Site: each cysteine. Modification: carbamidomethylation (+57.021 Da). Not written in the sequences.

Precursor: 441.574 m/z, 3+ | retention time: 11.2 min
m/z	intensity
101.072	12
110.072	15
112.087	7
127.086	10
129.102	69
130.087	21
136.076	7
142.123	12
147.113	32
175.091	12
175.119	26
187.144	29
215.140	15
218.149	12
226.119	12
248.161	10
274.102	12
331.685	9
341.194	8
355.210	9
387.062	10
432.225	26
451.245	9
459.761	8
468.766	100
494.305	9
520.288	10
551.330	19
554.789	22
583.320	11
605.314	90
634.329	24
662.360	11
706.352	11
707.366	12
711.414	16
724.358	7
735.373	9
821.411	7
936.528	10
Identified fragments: 147.113: y1 | 218.149: y2 | 355.210: y3 | 583.320: y5 | 711.414: y6 | 936.528: y8 | 468.766: y8++ | 554.789: y10++ | 605.314: y11++ | 215.140: b2 | 129.102: y1-H2O | 130.087: y1-NH3 | 459.761: y8-H2O++ | 187.144: a2 | 226.119: PQ internal | 274.102: TGD internal | 101.072: immonium Q | 110.072: immonium H
Putative peptide: ITGDPQKVEHAK
Confidence in the match: 0.99
PTMs: none
Formula: C57H95N17O19
Calculated mass: 1321.6990 Da
Bond coverage: 8 of 11
Stretches of unproven order: G3-D4, P5-Q6, V8-E9

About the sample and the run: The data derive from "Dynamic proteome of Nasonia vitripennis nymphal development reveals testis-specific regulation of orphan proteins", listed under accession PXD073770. Sample source (organism): Nasonia vitripennis. Enzyme: trypsin. Measured on Q Exactive HF.